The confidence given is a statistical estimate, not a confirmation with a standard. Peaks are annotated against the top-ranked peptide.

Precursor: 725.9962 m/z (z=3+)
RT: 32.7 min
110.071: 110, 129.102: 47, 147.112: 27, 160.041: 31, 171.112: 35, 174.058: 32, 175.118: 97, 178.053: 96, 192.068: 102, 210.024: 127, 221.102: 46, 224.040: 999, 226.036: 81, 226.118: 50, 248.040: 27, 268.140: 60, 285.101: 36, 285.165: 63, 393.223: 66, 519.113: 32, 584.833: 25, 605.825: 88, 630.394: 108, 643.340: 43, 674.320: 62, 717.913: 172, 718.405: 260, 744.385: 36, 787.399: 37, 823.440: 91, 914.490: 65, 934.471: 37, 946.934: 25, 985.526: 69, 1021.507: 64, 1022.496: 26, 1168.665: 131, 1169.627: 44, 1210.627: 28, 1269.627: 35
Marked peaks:
y_1+	175.118
y_6+	674.320
y_7+	787.399
y_8+	934.471
y_9+	1021.507
y_11+	1269.627
b_2+	285.101
b_2-CH4SO+	221.102
immonium H	110.071
Call: HM[+15.9949]HGFGSHTFSFINAANER (very likely)
Elemental formula: C95H134N30O28S; Share of listed intensity explained: 15%; Bond coverage: 7 of 18; Neutral mass: 2174.967 Da; Stretches of unproven order: H1-M2, H3-H8, T9-F10, N14-E18

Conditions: The digest was prepared with trypsin. The peptides were measured on Q Exactive HF.